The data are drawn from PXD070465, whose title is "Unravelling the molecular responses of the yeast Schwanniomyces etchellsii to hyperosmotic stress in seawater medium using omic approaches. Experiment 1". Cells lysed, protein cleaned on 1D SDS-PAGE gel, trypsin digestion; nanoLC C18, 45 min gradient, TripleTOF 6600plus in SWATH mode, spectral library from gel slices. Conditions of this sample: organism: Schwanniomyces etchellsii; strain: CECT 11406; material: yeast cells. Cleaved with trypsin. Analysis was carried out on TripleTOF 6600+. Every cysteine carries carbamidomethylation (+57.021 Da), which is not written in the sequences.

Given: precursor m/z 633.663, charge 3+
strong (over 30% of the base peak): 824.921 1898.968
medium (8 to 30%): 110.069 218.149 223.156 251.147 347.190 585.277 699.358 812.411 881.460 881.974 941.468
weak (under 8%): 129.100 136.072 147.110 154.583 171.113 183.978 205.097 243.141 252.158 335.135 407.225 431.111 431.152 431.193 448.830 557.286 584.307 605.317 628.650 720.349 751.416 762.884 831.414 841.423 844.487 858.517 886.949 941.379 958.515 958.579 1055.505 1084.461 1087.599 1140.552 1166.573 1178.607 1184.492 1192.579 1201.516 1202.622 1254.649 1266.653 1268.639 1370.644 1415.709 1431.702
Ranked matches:
- HIGNYINENKQQIEAK [confident]
Elemental formula: C82H131N25O27 | Monoisotopic mass: 1897.9646 Da | Explained intensity: 67% | Bonds covered: 10 of 15 | Order taken from the database: G3-Y5, I6-N7, K10-Q12
Peak identities: 110.069 (H immonium), 129.100 (y1-H2O), 147.110 (y1), 171.113 (int(IG)), 218.149 (y2), 223.156 (a2), 251.147 (b2), 335.135 (int(GNY)), 347.190 (y3), 557.286 (a5), 585.277 (b5), 699.358 (y6-NH3), 720.349 (b12++), 812.411 (b7), 824.921 (y14++), 841.423 (b14++), 844.487 (y7), 881.460 (y15++), 958.515 (y8), 1055.505 (b9), 1166.573 (b10-NH3), 1898.968 (p)